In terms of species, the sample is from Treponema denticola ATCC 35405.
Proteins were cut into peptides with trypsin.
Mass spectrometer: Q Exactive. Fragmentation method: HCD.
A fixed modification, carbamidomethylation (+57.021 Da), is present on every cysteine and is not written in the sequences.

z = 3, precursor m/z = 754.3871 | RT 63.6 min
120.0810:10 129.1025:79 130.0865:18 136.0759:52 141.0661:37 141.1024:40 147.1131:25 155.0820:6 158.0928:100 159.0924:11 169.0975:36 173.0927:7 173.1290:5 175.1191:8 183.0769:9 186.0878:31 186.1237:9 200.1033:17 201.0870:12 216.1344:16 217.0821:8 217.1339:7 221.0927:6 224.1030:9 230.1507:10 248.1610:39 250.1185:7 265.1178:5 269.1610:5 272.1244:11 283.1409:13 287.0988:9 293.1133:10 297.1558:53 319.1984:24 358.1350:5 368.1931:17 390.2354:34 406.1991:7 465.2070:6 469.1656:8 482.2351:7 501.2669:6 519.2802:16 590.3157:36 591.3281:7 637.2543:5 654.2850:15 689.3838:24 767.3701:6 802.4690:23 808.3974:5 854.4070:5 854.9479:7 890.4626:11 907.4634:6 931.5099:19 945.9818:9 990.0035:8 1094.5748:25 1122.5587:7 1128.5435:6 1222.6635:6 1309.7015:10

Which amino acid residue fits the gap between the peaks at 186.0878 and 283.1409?
Gap 97.0531: proline (P), residue mass 97.0528.

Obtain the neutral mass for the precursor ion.
Using (m/z − 1.00728) × 3, the mass is 2260.139 Da.

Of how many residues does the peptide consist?
Peptide length = 22 residues.

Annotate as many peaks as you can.
y1 +K 147.11; y2 +T 248.16; y3 +A 319.20; y4 +A 390.24; y5 +E 519.28; y6 +A 590.32; y7 +V 689.38; y8 +L 802.47; y9 +E 931.51; y10 +Y 1094.57; y11 +K 1222.66; y12 +S 1309.70; y16++ 854.95; y17++ +A 890.46; y19++ +AQ 990.00; b2 +NA 186.09; b3 +P 283.14; b5 +AQ 482.24; y1-H2O 129.10; y1-NH3 130.09; y2-H2O 230.15; y5-H2O 501.27; y18-NH3++ 945.98; b5-NH3 465.21; a2 158.09; int. AP-CO 141.10; int. AT-H2O 155.08; int. AP 169.10; int. AT 173.09; int. AE-H2O 183.08; int. AQ 200.10; int. AE 201.09; int. SK 216.13; int. YE-CO 265.12; int. AEA 272.12; int. NGD 287.10; int. YE 293.11; int. PAQ 297.16; int. ANGD 358.14; int. APAQ 368.19; int. YEL 406.20; imm. Y 136.08

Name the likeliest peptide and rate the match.
NAPAQANGDLSKYELVAEAATK - high

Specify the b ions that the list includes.
b2, b3 and b5.

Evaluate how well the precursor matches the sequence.
Computed m/z 754.3851, giving +2.6 ppm error.